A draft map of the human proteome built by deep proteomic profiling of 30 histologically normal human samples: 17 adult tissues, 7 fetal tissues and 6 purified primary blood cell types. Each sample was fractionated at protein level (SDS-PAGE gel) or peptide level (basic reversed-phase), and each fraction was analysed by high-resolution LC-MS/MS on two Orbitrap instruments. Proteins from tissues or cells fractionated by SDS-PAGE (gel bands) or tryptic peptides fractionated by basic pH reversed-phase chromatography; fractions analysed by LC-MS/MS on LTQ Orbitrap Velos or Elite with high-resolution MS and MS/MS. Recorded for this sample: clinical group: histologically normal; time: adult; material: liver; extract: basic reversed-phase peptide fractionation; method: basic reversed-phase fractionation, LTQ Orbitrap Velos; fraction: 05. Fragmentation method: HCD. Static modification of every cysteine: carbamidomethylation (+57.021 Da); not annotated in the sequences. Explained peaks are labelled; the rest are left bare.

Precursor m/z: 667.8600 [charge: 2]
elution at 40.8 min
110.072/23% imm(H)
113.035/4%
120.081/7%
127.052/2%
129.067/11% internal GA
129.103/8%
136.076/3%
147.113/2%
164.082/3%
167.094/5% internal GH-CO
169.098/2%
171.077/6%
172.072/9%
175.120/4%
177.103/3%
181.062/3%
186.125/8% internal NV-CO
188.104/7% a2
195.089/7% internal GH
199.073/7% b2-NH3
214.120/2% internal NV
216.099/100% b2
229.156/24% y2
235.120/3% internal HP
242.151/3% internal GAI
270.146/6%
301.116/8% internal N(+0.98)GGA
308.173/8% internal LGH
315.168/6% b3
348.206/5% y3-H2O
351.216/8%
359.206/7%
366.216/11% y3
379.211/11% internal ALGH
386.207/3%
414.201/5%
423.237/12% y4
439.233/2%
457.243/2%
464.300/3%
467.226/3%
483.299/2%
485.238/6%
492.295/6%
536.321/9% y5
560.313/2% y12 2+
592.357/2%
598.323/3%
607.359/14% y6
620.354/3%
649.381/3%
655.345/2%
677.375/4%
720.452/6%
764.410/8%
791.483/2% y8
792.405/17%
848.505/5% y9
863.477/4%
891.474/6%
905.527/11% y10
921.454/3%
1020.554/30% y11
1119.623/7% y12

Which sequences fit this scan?
* TNVN(+0.98)GGAIALGHPL	99%

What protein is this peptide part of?
3-ketoacyl-CoA thiolase, mitochondrial (ACAA2, P42765), residues 341 to 354.